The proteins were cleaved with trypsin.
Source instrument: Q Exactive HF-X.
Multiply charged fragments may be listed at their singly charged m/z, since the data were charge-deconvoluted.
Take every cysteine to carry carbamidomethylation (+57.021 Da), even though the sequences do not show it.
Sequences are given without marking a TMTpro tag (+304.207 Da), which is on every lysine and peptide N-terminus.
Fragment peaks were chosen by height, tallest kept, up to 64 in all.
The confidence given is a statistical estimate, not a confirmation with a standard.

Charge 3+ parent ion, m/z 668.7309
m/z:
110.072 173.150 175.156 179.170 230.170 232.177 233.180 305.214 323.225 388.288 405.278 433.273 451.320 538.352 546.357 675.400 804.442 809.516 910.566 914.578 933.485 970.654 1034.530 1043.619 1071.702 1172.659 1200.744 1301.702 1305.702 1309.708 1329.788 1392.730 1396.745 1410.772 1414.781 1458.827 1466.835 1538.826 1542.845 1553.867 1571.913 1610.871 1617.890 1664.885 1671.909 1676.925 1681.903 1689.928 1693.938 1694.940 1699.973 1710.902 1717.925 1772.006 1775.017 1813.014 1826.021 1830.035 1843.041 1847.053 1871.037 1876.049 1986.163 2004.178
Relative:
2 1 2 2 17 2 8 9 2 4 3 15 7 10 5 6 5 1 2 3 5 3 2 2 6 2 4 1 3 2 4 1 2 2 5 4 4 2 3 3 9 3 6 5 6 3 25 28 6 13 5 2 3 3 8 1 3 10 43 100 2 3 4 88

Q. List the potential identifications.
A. QLEEETKSK
How sure: 0.99

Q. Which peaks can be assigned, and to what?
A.
parent: 2004.178
b1: 433.273
y2: 538.352
whole tag: 305.214
y8: 1571.913
y1: 451.320
b3: 675.400
y4: 1071.702
b2: 546.357
b4: 804.442
b5: 933.485
y6: 1329.788
y5: 1200.744
b7: 1466.835
y7: 1458.827
y3: 970.654
a1: 405.278
b8: 1553.867
b6: 1034.530

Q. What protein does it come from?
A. Myosin heavy chain, cardiac muscle isoform isoform X3 (LOC103050634, A0A9F2QWV4), residues 1408 to 1416; number of other genes with the same peptide: 1.

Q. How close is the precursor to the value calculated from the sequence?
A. The m/z should be 668.7313 in theory, so the error is -0.6 ppm.

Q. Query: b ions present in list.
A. b1, b2, b3, b4, b5, b6, b7 and b8.

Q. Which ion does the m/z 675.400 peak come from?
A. m/z 675.400 is assigned as b3, that is, the first 3 residues (QLE), charge 1+.